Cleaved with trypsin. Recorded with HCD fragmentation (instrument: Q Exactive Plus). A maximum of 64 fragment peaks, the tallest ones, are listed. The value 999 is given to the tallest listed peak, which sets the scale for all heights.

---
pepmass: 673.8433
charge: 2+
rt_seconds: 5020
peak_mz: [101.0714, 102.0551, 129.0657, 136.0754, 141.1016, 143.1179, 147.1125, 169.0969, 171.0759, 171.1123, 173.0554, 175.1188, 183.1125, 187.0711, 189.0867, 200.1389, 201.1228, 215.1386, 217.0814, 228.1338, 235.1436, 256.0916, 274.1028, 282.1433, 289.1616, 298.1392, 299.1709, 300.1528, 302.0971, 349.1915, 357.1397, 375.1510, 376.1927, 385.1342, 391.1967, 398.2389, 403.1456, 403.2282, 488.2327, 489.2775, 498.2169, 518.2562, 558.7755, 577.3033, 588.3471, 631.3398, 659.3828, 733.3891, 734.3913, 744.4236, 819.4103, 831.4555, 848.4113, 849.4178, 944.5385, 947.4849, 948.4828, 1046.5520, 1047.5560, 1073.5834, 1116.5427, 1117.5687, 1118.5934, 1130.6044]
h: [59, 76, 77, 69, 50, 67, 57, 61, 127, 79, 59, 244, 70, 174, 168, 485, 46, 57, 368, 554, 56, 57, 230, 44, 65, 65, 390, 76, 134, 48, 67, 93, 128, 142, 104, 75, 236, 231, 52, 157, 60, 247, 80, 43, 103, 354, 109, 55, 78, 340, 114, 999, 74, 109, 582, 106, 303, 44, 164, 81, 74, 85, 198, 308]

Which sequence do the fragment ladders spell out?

Since the precursor at m/z 673.8433 has charge 2+, its neutral mass is 1345.672 Da.

y ladder, read from the C-terminal end, beginning with water plus a proton (19.018):
y1 175.1188: +156.1010 = R
y3 403.2282: +228.1094 = a gap consistent with D + L/I, or E + V, or M + P
y4 518.2562: +115.0280 = D
y5 631.3398: +113.0836 = L/I
y6 744.4236: +113.0838 = L/I
y7 831.4555: +87.0319 = S
y8 944.5385: +113.0830 = L/I
y9 1073.5834: +129.0449 = E
y10 1130.6044: +57.0210 = G
MH+ - last y ion: 216.07 = a gap consistent with D + T, or E + S

b ladder from the N-terminus, baseline proton = 1.007:
b2 217.0814: +216.0741 = a gap consistent with D + T, or E + S
b3 274.1028: +57.0214 = G
b4 403.1456: +129.0428 = E

Sequence with mass gaps: <gap 216.0741>GELSLLD<gap 228.1094>R. Each L may be isoleucine.

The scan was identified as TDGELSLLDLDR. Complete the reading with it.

The gap of 216.0741 is TD, calculated 216.075.
The gap of 228.1094 is LD, calculated 228.111.
The whole peptide comes to 1345.673 Da, against 1345.672 measured.

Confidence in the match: 99%
Identified fragments: 102.0551 -> E immonium | 173.0554 -> DG internal | 175.1188 -> y1 | 183.1125 -> LS-H2O internal | 187.0711 -> GE internal | 189.0867 -> a2 | 201.1228 -> LS internal | 217.0814 -> b2 | 256.0916 -> b3-H2O | 274.1028 -> b3 | 282.1433 -> GEL-H2O internal | 300.1528 -> GEL internal | 302.0971 -> DGE internal | 375.1510 -> a4 | 385.1342 -> b4-H2O | 403.1456 -> b4 | 403.2282 -> y3 | 498.2169 -> b5-H2O | 518.2562 -> y4 | 631.3398 -> y5 | 744.4236 -> y6 | 831.4555 -> y7 | 944.5385 -> y8 | 1073.5834 -> y9 | 1130.6044 -> y10
Likely interfering peptide: NLAVVDGVVEAMK (2+), giving 147.1125 -> y1 | 228.1338 -> b2 | 299.1709 -> b3 | 349.1915 -> y3 | 398.2389 -> b4 | 577.3033 -> y5 | 733.3891 -> y7 | 848.4113 -> y8 | 947.4849 -> y9 | 1046.5520 -> y10